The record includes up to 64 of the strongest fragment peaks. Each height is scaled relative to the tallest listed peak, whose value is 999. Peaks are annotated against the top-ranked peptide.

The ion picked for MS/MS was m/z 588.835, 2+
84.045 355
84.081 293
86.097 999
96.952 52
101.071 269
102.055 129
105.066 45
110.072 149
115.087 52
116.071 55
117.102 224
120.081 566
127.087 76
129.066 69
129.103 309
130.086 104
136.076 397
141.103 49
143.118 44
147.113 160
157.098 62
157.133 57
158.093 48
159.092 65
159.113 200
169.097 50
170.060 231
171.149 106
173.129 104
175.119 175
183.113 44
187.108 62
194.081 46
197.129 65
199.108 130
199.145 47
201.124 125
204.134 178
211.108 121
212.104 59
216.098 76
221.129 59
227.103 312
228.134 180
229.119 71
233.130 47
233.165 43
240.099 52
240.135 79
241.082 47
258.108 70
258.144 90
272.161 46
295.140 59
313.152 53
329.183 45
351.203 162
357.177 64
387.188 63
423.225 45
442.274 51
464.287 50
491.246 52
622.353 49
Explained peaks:
* 147.113 = y1
* 204.134 = y2
* 351.203 = y3
* 464.287 = y4
* 622.353 = y6
* 228.134 = b2
* 357.177 = b3
* 129.103 = y1-H2O
* 130.086 = y1-NH3
* 187.108 = y2-NH3
* 211.108 = b2-NH3
* 329.183 = a3
* 240.135 = internal VSA-H2O
* 258.144 = internal VSA
* 272.161 = internal SAI
* 84.045 = E-H2O immonium
* 84.081 = K-NH3 immonium
* 86.097 = L/I immonium
* 101.071 = Q immonium
* 102.055 = E immonium
* 120.081 = F immonium
Assignment: VQEVVSAIFGK (99%)
Modifications: none
Calculated mass: 1175.6550 Da
Share of listed intensity explained: 52%
Bond coverage: 7 of 10
Neutral mass: 1175.655 Da
Stretches of unproven order: V1-Q2, S6-A7

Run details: The sample was digested using trypsin. Ion dissociation was performed by HCD.